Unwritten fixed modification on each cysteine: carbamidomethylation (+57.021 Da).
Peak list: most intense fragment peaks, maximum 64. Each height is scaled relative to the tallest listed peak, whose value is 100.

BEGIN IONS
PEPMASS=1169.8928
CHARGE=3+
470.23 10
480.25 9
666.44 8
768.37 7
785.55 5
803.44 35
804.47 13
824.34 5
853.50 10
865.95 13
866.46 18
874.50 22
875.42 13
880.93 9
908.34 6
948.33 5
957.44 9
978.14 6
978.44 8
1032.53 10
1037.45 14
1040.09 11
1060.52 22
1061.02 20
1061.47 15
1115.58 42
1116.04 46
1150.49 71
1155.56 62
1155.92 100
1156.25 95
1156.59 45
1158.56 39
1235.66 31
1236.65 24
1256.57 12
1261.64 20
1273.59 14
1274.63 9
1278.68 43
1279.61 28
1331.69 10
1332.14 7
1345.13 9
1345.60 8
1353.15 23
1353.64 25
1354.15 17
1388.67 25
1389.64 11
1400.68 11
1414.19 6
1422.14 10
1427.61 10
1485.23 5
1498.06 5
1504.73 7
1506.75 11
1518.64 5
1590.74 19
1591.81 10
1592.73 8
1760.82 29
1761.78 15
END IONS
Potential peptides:
1. (+43.01)-SEYTVREELKPSGLDGISDDQINDHWGLYK	30%
Observed mass: 3506.657 Da
Interpreted peaks:
b9 1150.49
b10 1278.68
y20(2+) 1115.58
y6 803.44
y15 1760.82
b10 iso1 1279.61
y11 1388.67
b24(2+) 1353.15
b15(2+) 874.50
b19(2+) 1060.52
b10-17 1261.64
y13 1590.74
y15 iso1 1761.78
b8 1037.45
y10 1273.59
y6 iso1 804.47
y10-17 1256.57
y11 iso1 1389.64
y13 iso1 1591.81
y8 1032.53
b25(2+) 1422.14
y4 480.25
y15(2+) 880.93
y10 iso1 1274.63
y5 666.44
b7 908.34
y22(3+) 824.34
b25(3+) 948.33
y6-18 785.55

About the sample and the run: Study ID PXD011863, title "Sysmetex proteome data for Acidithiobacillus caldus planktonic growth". This sample is of Acidithiobacillus caldus origin. The sample: material: planktonic cells. Enzyme used for proteolysis: trypsin. Instrument for these spectra: LTQ Orbitrap Elite. Fragment masses are of low resolution, good to about 0.5 m/z.